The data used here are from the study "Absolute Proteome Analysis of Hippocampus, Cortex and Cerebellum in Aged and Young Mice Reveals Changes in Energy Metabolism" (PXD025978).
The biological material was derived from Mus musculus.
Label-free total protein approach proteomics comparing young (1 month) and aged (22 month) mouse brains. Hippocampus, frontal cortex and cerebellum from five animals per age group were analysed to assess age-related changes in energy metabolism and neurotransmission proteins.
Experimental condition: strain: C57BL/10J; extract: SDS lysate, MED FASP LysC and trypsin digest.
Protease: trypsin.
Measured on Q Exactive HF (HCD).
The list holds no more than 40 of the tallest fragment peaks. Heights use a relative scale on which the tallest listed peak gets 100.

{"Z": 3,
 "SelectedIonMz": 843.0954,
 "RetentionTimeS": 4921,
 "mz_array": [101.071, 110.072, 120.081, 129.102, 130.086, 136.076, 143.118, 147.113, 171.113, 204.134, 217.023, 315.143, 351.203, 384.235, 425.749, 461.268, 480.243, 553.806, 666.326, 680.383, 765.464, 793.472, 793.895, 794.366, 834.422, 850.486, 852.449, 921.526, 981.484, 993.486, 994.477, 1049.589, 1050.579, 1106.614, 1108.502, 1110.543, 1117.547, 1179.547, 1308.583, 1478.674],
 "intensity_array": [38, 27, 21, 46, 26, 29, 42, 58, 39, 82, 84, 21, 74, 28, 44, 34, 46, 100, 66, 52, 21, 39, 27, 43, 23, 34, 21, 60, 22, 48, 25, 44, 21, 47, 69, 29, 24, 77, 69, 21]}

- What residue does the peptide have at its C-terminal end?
  The residue is lysine (K).

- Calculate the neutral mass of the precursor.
  By the relation M = (m/z − 1.00728) × 3, M is 2526.264 Da.

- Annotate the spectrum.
  147.113 = y(1) +K | 204.134 = y(2) +G | 351.203 = y(3) +F | 480.243 = y(4) +E | 666.326 = y(5) +W | 993.486 = y(8) +AQQ | 1108.502 = y(9) +D | 1179.547 = y(10) +A | 1308.583 = y(11) +E | 1478.674 = y(13) +GL | 171.113 = b(2) +AV | 384.235 = b(4) +GR | 680.383 = b(7) +PAQ | 793.472 = b(8) +L | 850.486 = b(9) +G | 425.749 = b(9)^2 | 921.526 = b(10) +A | 461.268 = b(10)^2 | 1049.589 = b(11) +Q | 1106.614 = b(12) +G | 553.806 = b(12)^2 | 129.102 = y(1)-H2O | 130.086 = y(1)-NH3 | 143.118 = a(2) | 315.143 = internal QW | 101.071 = imm. Q | 120.081 = imm. F

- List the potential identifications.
  1) AVGRPAQLGAQGLEADAQQWEFGK (secure, 99%)

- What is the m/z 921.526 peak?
  The identity of the m/z 921.526 peak is b(10): the first 10 residues (AVGRPAQLGA), charge 1+.

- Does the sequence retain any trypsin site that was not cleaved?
  No missed sites.